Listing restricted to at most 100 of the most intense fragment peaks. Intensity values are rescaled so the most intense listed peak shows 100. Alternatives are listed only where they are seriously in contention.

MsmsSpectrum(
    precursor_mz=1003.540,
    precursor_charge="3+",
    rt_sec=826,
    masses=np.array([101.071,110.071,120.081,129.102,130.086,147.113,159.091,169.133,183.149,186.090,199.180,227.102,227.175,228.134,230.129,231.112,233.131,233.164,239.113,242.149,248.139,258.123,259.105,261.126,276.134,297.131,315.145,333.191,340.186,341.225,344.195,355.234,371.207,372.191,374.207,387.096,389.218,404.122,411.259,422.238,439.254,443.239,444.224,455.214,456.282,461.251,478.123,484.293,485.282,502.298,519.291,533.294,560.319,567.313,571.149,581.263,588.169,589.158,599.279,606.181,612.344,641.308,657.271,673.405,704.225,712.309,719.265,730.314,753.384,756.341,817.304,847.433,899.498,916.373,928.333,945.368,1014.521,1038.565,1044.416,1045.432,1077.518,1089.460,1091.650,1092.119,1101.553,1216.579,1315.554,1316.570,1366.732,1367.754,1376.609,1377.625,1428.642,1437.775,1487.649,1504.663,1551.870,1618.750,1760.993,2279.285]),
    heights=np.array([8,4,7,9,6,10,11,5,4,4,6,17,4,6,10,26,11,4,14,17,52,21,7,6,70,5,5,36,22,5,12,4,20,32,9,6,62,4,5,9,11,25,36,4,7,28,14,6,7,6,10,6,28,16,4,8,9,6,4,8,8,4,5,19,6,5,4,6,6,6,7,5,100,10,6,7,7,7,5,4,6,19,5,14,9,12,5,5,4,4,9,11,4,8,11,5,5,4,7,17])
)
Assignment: THSTATMPPPINPILASLQHNSILTPTR
Confidence in the match: 90%
Elemental formula: C132H218N38O40S; Matched intensity: 8%; Bond coverage: 7 of 27; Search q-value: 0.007
What each peak is:
mz,ion
101.071,imm Q
110.071,imm H
239.113,b2
581.263,b6-H2O
599.279,b6
712.309,b7-H2O
730.314,b7
1038.565,y9
1366.732,y12
1437.775,y13
1760.993,y16
2279.285,y21

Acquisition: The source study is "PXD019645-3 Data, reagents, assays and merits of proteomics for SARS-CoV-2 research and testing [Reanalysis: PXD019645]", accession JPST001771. Recorded for this sample: material: cells. Digestion was done with trypsin. Mass spectrometer used: Orbitrap Fusion Lumos.